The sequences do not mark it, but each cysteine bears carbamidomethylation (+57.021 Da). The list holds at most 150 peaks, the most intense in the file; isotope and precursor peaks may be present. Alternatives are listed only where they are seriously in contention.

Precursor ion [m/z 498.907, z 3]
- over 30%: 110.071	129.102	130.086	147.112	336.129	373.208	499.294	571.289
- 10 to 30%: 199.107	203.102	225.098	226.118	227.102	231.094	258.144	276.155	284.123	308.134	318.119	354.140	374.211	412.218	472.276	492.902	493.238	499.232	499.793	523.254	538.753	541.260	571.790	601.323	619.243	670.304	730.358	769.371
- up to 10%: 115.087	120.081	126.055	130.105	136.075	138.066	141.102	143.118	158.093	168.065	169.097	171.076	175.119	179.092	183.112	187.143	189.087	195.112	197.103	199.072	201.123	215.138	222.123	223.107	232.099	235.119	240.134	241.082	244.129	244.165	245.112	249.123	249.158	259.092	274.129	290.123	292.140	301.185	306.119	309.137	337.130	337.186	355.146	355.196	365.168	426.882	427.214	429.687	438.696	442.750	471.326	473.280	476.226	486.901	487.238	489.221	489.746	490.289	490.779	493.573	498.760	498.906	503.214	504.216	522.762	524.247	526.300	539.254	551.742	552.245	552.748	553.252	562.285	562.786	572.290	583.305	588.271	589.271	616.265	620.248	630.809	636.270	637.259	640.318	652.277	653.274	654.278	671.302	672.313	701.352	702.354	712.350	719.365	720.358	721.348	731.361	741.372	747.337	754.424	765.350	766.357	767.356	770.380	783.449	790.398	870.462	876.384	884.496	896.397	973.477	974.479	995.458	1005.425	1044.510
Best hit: ESHPADKEEVPEK
Match probability: 0.99
PTMs: none; Calculated mass: 1493.6998 Da; Bond coverage: 11 of 12; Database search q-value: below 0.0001; Protein: DnaJ homolog subfamily C member 16 (Dnajc16, Q80TN4); Residues: 565-577; Organism: Mus musculus; Stretches of unproven order: E1-S2
Ion assignments: imm H (110.07) | y1-H2O (129.10) | y1-NH3 (130.09) | y1-H2O isotope (130.11) | internal-PA-CO (141.10) | y1 (147.11) | internal-PA (169.10) | a2 (189.09) | internal-SH-CO (197.10) | b2-H2O (199.07) | internal-PE-CO (199.11) | internal-SH (225.10) | internal-PE (227.10) | internal-HP (235.12) | internal-EE-H2O (241.08) | internal-DK (244.13) | y2-H2O (258.14) | internal-EE (259.09) | y2 (276.16) | internal-PAD (284.12) | b3-H2O (336.13) | b3-H2O isotope (337.13) | b3 (354.14) | b3 isotope (355.15) | y3-H2O (355.20) | y3 (373.21) | y3 isotope (374.21) | internal-PADK (412.22) | y11+++ (426.88) | y11+++ isotope (427.21) | b8-H2O++ (438.70) | y4 (472.28) | y4 isotope (473.28) | y8++ (487.24) | prec-H2O+++ (492.90) | prec-H2O+++ isotope (493.24) | prec-H2O+++ 2nd isotope (493.57) | prec+++ (498.91) | b9-H2O++ (503.21) | b5-H2O (504.22) | y9++ (522.76) | internal-PADKE (541.26) | b10-H2O++ (552.75) | b10-H2O++ isotope (553.25) | y10-H2O++ (562.29) | y10-H2O++ isotope (562.79) | y10++ (571.29) | y10++ isotope (571.79) | y10++ 2nd isotope (572.29) | y5-H2O (583.31) | y5 (601.32) | b6-H2O (619.24) | b6-H2O isotope (620.25) | y11-H2O++ (630.81) | b6 (637.26) | internal-PADKEE (670.30) | internal-PADKEE isotope (671.30) | y6-H2O (712.35) | y6 (730.36) | y6 isotope (731.36) | b7-H2O (747.34) | b7 (765.35) | b8-H2O (876.38) | y8 (973.48) | y8 isotope (974.48) | b9-H2O (1005.43) | y9 (1044.51)
Likely interfering peptide: ITTRPQGPK (2+, m/z 499.29): b2 (215.14) | y2 (244.17) | y3 (301.19) | y5 (526.30) | b7 (754.42) | y7 (783.45) | y8 (884.50)

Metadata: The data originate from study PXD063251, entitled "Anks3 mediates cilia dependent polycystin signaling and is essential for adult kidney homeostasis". The sample was taken from Mus musculus. Recorded for this sample: strain: Pkd1 flox/flox; Pax8rtTA; TetOCre; material: primary kidney cell culture; extract: anti-Anks3 immunoprecipitate, 75 kDa gel band. Protease used: trypsin. The mass spectrometer was Q Exactive Plus.